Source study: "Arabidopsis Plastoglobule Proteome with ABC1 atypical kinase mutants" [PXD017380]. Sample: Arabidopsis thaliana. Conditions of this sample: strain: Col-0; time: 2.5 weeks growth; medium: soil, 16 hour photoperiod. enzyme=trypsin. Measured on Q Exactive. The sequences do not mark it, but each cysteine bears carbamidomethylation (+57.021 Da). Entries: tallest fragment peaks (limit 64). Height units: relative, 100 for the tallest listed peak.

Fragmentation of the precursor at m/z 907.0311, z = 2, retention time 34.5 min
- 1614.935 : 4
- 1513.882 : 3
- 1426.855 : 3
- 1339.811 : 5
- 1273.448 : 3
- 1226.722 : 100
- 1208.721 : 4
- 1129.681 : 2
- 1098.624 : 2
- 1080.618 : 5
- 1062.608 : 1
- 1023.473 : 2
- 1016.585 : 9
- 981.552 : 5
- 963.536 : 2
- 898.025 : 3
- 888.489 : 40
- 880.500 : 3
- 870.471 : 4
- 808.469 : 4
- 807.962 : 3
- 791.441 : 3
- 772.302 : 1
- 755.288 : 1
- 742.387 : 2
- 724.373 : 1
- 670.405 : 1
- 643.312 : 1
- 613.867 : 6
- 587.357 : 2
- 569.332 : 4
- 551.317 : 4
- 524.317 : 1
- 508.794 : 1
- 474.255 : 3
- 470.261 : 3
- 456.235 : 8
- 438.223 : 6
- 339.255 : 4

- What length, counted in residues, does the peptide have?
  The peptide is 17 residues long.

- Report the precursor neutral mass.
  A neutral mass of 1812.048 Da follows from (m/z − 1.00728) × 2.

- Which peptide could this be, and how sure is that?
  VVTSSIPIKPPEFATVK (prob. 99%)

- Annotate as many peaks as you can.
  474.255 = b5+, 508.794 = y9++, 569.332 = b6-H2O+, 587.357 = b6+, 613.867 = y11++, 643.312 = internal PPEFAT, 670.405 = y12++, 791.441 = y7+, 807.962 = y15++, 808.469 = y15++ 13C, 870.471 = y8-H2O+, 888.489 = y8+, 898.025 = precursor-H2O++, 1016.585 = y9+, 1129.681 = y10+, 1208.721 = y11-H2O+, 1226.722 = y11+, 1339.811 = y12+, 1426.855 = y13+, 1513.882 = y14+, 1614.935 = y15+

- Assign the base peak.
  It is y11+ at m/z 1226.722: the last 11 residues (PIKPPEFATVK), charge 1+.

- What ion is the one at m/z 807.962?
  It is y15++ at m/z 807.962: the last 15 residues (TSSIPIKPPEFATVK), charge 2+.

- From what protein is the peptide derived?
  D-amino-acid transaminase, chloroplastic (DAAT, Q8L493), residues 206 to 222 (not unique: other genes encoding it, 4).